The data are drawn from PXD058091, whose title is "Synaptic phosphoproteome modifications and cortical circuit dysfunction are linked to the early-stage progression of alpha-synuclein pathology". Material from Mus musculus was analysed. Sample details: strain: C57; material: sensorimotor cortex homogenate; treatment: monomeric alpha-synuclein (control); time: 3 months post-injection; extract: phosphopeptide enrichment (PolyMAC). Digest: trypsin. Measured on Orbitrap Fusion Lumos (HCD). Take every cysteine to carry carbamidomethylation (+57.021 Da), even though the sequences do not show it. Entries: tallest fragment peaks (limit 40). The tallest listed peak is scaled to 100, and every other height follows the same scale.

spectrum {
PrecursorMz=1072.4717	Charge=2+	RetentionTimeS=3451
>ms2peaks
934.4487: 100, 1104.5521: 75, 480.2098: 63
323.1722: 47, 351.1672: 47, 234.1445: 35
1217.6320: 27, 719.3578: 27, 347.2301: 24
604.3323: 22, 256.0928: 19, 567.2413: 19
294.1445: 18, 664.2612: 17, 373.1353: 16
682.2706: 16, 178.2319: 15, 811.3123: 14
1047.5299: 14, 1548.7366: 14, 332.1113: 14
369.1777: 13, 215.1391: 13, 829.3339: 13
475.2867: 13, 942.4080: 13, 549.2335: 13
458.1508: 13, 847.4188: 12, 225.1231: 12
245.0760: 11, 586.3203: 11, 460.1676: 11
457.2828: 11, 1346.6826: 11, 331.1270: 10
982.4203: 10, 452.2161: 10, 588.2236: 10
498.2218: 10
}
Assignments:
  234.1445 y2
  347.2301 y3
  475.2867 y4
  604.3323 y5
  719.3578 y6
  847.4188 y7
  934.4487 y8
  1047.5299 y9
  1104.5521 y10
  1217.6320 y11
  1346.6826 y12
  1548.7366 y14
  457.2828 y4-H2O
  586.3203 y5-H2O
  225.1231 b2-H2O
  369.1777 b4-H3PO4
  498.2218 b5-H3PO4
  942.4080 b9-H3PO4
  215.1391 a2
  245.0760 internal DE
  331.1270 internal SQD
  332.1113 internal ESD
  373.1353 internal QDE
  460.1676 internal SQDE
Suggested sequence: ELS[+79.9663]GESDELGISQDEQLSK (prob. 95%)
Precursor mass error: +3.9 ppm; Cleavages seen: 12 of 18; Neutral mass: 2142.929 Da; Stretches of unproven order: E1-E5, S6-D7, S18-K19